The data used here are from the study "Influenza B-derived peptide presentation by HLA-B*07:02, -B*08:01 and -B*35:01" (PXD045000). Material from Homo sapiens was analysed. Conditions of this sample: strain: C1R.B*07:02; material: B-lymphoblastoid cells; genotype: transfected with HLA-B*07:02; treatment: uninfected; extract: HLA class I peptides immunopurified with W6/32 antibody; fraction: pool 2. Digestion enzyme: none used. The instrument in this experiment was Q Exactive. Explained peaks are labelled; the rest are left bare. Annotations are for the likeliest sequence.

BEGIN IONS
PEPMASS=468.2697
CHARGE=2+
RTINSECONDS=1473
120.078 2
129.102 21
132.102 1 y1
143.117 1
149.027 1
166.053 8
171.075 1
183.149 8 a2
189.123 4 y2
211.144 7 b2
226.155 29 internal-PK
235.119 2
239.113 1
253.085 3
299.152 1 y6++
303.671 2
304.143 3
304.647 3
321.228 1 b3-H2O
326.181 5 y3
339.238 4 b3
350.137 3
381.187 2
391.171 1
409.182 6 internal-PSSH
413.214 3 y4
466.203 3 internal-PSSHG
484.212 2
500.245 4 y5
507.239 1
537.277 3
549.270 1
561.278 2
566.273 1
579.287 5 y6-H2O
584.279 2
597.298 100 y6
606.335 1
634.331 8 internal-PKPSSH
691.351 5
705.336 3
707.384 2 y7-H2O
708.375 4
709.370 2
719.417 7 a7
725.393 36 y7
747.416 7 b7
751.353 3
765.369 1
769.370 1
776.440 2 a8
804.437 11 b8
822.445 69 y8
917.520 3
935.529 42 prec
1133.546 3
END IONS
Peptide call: LPKPSSHGL
Estimated probability: 99%
Modifications: none
Mass error: +1.3 ppm
Protein: Hyccin (HYCC1, Q9BYI3)
Residues: 434-442
Taxon: Homo sapiens
Measured neutral mass: 934.525 Da
Order not shown by the fragments: none